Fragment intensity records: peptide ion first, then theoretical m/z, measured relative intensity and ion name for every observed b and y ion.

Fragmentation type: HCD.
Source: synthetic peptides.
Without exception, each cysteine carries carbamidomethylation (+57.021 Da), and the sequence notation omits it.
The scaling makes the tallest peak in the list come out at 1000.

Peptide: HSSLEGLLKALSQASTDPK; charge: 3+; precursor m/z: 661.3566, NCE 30
147.1128(93) (y1)
225.0982(458) (b2)
244.1656(1000) (y2)
312.1302(83) (b3)
359.1925(16) (y3)
425.2143(45) (b4)
483.2744(19) (b9(2+))
518.7929(115) (b10(2+))
547.2722(38) (y5)
554.2569(83) (b5)
573.3117(33) (y11(2+))
575.3350(54) (b11(2+))
611.2784(22) (b6)
618.3093(40) (y6)
629.8537(27) (y12(2+))
682.8802(26) (b13(2+))
714.9065(56) (y14(2+))
718.3988(50) (b14(2+))
724.3624(115) (b7)
746.3679(37) (y7)
761.9149(55) (b15(2+))
779.4278(52) (y15(2+))
833.4000(111) (y8)
835.9698(44) (y16(2+))
837.4465(144) (b8)
869.9521(243) (b17(2+))
879.4858(396) (y17(2+))
946.4840(77) (y9)
1017.5211(84) (y10)
1036.5786(30) (b10)
1149.6626(38) (b11)

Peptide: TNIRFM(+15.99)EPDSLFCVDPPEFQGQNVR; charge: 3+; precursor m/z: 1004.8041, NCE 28
175.1190(37) (y1)
216.0979(28) (b2)
274.1874(14) (y2)
329.1819(9) (b3)
388.2303(32) (y3)
454.7184(9) (b7(2+))
485.2831(37) (b4)
516.2889(13) (y4)
537.7700(115) (y9(2+))
560.7582(28) (b9(2+))
573.3104(89) (y5)
586.2964(1000) (y10(2+))
604.2742(93) (b10(2+))
632.3515(11) (b5)
643.8098(36) (y11(2+))
660.8163(64) (b11(2+))
693.3441(7) (y12(2+))
701.3689(63) (y6)
734.3505(37) (b12(2+))
773.3594(7) (y13(2+))
779.3868(44) (b6)
814.3658(31) (b13(2+))
848.4373(107) (y7)
908.4294(135) (b7)
921.4135(7) (b15(2+))
977.4799(53) (y8)
1074.5327(232) (y9)
1120.5092(74) (b9)
1171.5854(952) (y10)
1207.5413(73) (b10)
1286.6124(177) (y11)
1320.6252(132) (b11)
1385.6808(41) (y12)
1467.6937(106) (b12)
1545.7114(36) (y13)
1627.7244(9) (b13)
1692.7799(7) (y14)
1726.7927(13) (b14)
1841.8197(74) (b15)

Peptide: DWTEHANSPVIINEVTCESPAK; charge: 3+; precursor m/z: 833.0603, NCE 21
147.1128(167) (y1)
315.2027(519) (y3)
402.2347(377) (y4)
519.7174(103) (b9(2+))
531.2773(133) (y5)
567.7584(177) (y10(2+))
569.2516(352) (b10(2+))
624.3005(217) (y11(2+))
625.7936(771) (b11(2+))
682.3357(453) (b12(2+))
691.3079(343) (y6)
730.3767(100) (y13(2+))
739.3572(348) (b13(2+))
778.9031(90) (y14(2+))
792.3557(887) (y7)
803.8784(1000) (b14(2+))
853.4127(238) (b15(2+))
891.4241(844) (y8)
903.9365(204) (b16(2+))
941.3748(288) (b8)
1020.4666(490) (y9)
1091.9891(101) (b19(2+))
1098.5337(82) (y20(2+))
1134.5095(761) (y10)
1137.4960(858) (b10)
1176.0341(84) (b21(2+))
1247.5936(326) (y11)
1250.5801(608) (b11)
1360.6777(111) (y12)
1363.6641(199) (b12)

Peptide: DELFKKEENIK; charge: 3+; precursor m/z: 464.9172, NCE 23
147.1128(77) (y1)
245.0768(341) (b2)
260.1969(13) (y2)
358.1609(59) (b3)
374.2398(12) (y3)
380.7136(37) (y6(2+))
381.2133(14) (b6(2+))
444.7611(71) (y7(2+))
445.7346(16) (b7(2+))
503.2824(24) (y4)
505.2293(10) (b4)
518.2953(396) (y8(2+))
567.2773(11) (b9(2+))
574.8373(1000) (y9(2+))
623.8193(39) (b10(2+))
632.3250(46) (y5)
633.3243(32) (b5)
760.4199(25) (y6)
761.4192(12) (b6)

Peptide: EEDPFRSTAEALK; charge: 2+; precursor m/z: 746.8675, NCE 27
147.1128(284) (y1)
260.1969(150) (y2)
331.2340(143) (y3)
560.3115(1000) (y10(2+))
581.7542(65) (b10(2+))
617.2728(129) (b11(2+))
617.8250(221) (y11(2+))
673.8148(56) (b12(2+))
682.3463(97) (y12(2+))
1162.5011(149) (b10)
1233.5382(209) (b11)
1346.6223(262) (b12)

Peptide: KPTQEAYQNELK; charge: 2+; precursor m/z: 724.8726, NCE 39
147.1128(938) (y1)
226.1550(1000) (b2)
260.1969(789) (y2)
327.2027(44) (b3)
328.1741(67) (b6(2+))
389.2395(149) (y3)
409.7058(40) (b7(2+))
455.2613(61) (b4)
503.2824(498) (y4)
530.7565(42) (b9(2+))
584.3038(146) (b5)
595.2778(48) (b10(2+))
631.3409(305) (y5)
655.3409(590) (b6)
660.8251(61) (y11(2+))
794.4043(477) (y6)
818.4043(624) (b7)
865.4414(454) (y7)
946.4629(407) (b8)
994.4840(377) (y8)
1060.5059(220) (b9)
1122.5426(165) (y9)
1189.5483(230) (b10)
1223.5902(369) (y10)
1302.6324(44) (b11)
1320.6431(250) (y11)

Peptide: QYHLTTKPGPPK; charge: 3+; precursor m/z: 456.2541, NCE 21
147.1128(103) (y1)
244.1656(76) (y2)
248.1499(534) (y5(2+))
292.1292(76) (b2)
312.1974(19) (y6(2+))
341.2183(100) (y3)
413.2451(204) (y8(2+))
429.1881(34) (b3)
436.7349(104) (b7(2+))
469.7871(264) (y9(2+))
485.2613(21) (b8(2+))
495.2926(1000) (y5)
538.3166(786) (y10(2+))
542.2722(29) (b4)
562.2984(31) (b10(2+))
610.8248(113) (b11(2+))
619.8482(303) (y11(2+))
623.3875(39) (y6)
643.3198(32) (b5)
724.4352(100) (y7)
744.3675(80) (b6)
825.4828(73) (y8)
872.4625(21) (b7)

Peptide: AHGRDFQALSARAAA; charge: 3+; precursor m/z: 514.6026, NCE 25
161.0921(15) (y2)
209.1033(352) (b2)
211.6166(8) (b4(2+))
266.1248(7) (b3)
269.1300(41) (b5(2+))
273.6534(19) (y6(2+))
330.1954(61) (y7(2+))
342.6642(35) (b6(2+))
365.7140(12) (y8(2+))
388.2303(26) (y4)
406.6935(624) (b7(2+))
429.7432(13) (y9(2+))
442.2121(813) (b8(2+))
459.2674(127) (y5)
498.7541(391) (b9(2+))
537.2528(21) (b5)
542.2701(96) (b10(2+))
546.2994(728) (y6)
577.7887(7) (b11(2+))
638.8415(14) (y12(2+))
659.3835(303) (y7)
667.3522(1000) (y13(2+))
684.3212(36) (b6)
691.3578(13) (b13(2+))
726.8763(35) (b14(2+))
730.4206(233) (y8)
735.8817(42) (y14(2+))
812.3798(47) (b7)
858.4792(10) (y9)
883.4169(104) (b8)
1005.5476(10) (y10)

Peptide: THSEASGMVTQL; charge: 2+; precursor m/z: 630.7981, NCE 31
132.1019(59) (y1)
239.1139(211) (b2)
260.1605(216) (y2)
326.1459(30) (b3)
335.6432(22) (b7(2+))
361.2082(170) (y3)
401.1634(74) (b8(2+))
450.6976(67) (b9(2+))
455.1885(74) (b4)
460.2766(14) (y4)
501.2215(166) (b10(2+))
526.2256(131) (b5)
565.2507(11) (b11(2+))
613.2576(101) (b6)
670.2791(314) (b7)
801.3196(1000) (b8)
900.3880(581) (b9)
1001.4357(121) (b10)
1129.4943(29) (b11)

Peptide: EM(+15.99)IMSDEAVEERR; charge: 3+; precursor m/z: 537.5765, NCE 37
166.1137(48) (y2(2+))
175.1190(366) (y1)
230.6350(69) (y3(2+))
277.0853(151) (b2)
295.1562(35) (y4(2+))
331.2201(185) (y2)
344.6905(29) (y5(2+))
380.2090(238) (y6(2+))
390.1693(16) (b3)
444.7303(669) (y7(2+))
460.2627(84) (y3)
502.2438(111) (y8(2+))
545.7598(818) (y9(2+))
589.3052(50) (y4)
611.2800(1000) (y10(2+))
667.8221(796) (y11(2+))
688.3737(35) (y5)
759.4108(41) (y6)
888.4534(36) (y7)
1003.4803(18) (y8)
1090.5123(50) (y9)

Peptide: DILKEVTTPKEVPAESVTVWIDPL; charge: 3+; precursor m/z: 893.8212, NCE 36
132.1019(45) (y1)
229.1183(103) (b2)
229.1547(1000) (y2)
342.2024(41) (b3)
344.1816(250) (y3)
470.2973(21) (b4)
599.3399(58) (b5)
627.8506(18) (b11(2+))
677.3848(19) (b12(2+))
698.4083(56) (b6)
761.4298(27) (b14(2+))
799.4560(44) (b7)
825.9510(68) (b15(2+))
869.4671(56) (b16(2+))
900.5037(68) (b8)
919.0013(17) (b17(2+))
969.5251(34) (b18(2+))
1019.0593(22) (b19(2+))
1029.5615(25) (y9)
1353.7625(41) (b12)